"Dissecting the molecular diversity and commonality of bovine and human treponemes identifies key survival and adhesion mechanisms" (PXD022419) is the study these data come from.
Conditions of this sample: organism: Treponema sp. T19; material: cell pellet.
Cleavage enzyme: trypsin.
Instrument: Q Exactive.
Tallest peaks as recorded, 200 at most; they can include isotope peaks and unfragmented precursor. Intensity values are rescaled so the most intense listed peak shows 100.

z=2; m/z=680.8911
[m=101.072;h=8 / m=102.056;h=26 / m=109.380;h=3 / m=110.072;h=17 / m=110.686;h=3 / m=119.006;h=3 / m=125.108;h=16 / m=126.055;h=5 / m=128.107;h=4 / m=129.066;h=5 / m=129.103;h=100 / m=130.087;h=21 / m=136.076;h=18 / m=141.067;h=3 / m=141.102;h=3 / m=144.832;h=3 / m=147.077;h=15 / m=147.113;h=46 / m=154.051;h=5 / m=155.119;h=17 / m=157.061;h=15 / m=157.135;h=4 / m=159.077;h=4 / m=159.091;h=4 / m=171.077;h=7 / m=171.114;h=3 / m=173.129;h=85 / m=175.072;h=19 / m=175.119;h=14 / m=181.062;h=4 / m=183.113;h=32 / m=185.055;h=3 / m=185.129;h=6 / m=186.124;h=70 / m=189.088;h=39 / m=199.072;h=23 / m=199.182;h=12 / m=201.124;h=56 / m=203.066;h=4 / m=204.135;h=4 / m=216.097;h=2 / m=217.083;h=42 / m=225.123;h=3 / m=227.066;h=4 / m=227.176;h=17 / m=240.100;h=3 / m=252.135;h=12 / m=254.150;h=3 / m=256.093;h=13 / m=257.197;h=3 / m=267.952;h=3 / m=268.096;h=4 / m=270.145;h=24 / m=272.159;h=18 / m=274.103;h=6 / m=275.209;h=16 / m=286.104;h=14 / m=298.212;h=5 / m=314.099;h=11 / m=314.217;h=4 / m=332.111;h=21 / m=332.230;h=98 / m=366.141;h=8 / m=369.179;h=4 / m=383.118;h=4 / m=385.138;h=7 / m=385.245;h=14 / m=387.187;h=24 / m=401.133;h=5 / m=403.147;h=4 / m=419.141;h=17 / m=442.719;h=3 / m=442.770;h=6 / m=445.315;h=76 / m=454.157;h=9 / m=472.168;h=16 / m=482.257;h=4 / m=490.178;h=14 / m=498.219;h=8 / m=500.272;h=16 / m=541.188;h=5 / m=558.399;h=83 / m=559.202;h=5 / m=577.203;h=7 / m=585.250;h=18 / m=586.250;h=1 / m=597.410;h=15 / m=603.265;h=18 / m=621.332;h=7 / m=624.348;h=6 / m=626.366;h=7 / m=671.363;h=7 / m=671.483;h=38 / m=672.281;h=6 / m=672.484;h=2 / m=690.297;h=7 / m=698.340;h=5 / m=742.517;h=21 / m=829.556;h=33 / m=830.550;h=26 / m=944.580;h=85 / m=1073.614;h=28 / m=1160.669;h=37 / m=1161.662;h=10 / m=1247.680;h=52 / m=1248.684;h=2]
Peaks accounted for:
147.113  y1
275.209  y2
332.230  y3
445.315  y4
558.399  y5
671.483  y6
742.517  y7
829.556  y8
944.580  y9
1073.614  y10
1247.680  y12
624.348  y12^2
201.124  b2
690.297  b7
129.103  y1-H2O
130.087  y1-NH3
257.197  y2-H2O
314.217  y3-H2O
183.113  b2-H2O
270.145  b3-H2O
672.281  b7-H2O
173.129  a2
141.067  internal SA-H2O
147.077  internal SS-CO
157.061  internal SS-H2O
157.135  internal AI-CO
159.077  internal SA
171.114  internal IG
175.072  internal SS
185.055  internal DS-H2O
185.129  internal AI
186.124  internal GK
189.088  internal SE-CO
199.072  internal SE-H2O
199.182  internal IL-CO
203.066  internal DS
217.083  internal SE
227.176  internal IL
254.150  internal SAI-H2O
256.093  internal DSA-H2O
272.159  internal SAI
274.103  internal DSA
298.212  internal AIL
314.099  internal SED-H2O
332.111  internal SED
385.245  internal SAIL
387.187  internal DSAI
403.147  internal EDSA
419.141  internal SSED
102.056  imm E
672.484  y6+i
1248.684  y12+i
Sequence: LSSEDSAILIGKK (99%)
Modifications: none; Molecular formula: C59H105N15O21; Calculated mass: 1359.7609 Da; Share of listed intensity explained: 75%; Bonds covered: 12 of 12; Observed mass: 1359.768 Da; Residues whose order the peaks leave open: none